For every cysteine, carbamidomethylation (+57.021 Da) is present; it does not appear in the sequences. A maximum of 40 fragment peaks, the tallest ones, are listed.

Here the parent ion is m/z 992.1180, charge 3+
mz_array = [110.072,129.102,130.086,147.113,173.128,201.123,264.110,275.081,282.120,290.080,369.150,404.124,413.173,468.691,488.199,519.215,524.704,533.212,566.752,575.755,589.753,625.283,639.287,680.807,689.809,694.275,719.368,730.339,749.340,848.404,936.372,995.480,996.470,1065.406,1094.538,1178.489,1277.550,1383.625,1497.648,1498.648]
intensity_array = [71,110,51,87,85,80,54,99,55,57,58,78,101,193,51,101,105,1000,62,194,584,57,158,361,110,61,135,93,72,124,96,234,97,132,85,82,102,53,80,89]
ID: GSHSHGMGGQEIVTVNCEVFENENSKK
Match confidence: near certain
Calculated monoisotopic mass: 2973.3345 Da; Error: -0.8 ppm; Bonds covered: 15 of 26; Source protein: Fetuin B (fetub, A0A1S3KK24); Neutral mass: 2973.332 Da; Residues whose order the peaks leave open: G1-H3, H5-M7, G8-Q10, C17-E18, N22-K26
Ion assignments:
y(1)	147.113
y(6)	719.368
y(7)	848.404
y(8)	995.480
y(9)	1094.538
y(11)	1383.625
y(12)	1497.648
y(12)++	749.340
b(3)	282.120
b(4)	369.150
b(7)	694.275
b(10)	936.372
b(10)++	468.691
b(11)	1065.406
b(11)++	533.212
b(12)	1178.489
b(12)++	589.753
b(13)	1277.550
b(13)++	639.287
b(14)++	689.809
y(1)-H2O	129.102
y(1)-NH3	130.086
b(3)-H2O	264.110
b(5)-H2O	488.199
b(11)-NH3++	524.704
b(14)-H2O++	680.807
b(15)-H2O++	730.339
internal VT-CO	173.128
internal VT	201.123
internal NC	275.081
internal CE	290.080
internal NCE	404.124
immonium H	110.072
y(12) iso1	1498.648

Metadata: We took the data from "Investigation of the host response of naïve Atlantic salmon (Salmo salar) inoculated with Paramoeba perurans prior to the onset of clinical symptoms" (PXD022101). The origin of the sample is Salmo salar. The sample: material: blood serum. The digest was prepared with trypsin. Instrument: Q Exactive; fragmentation: HCD.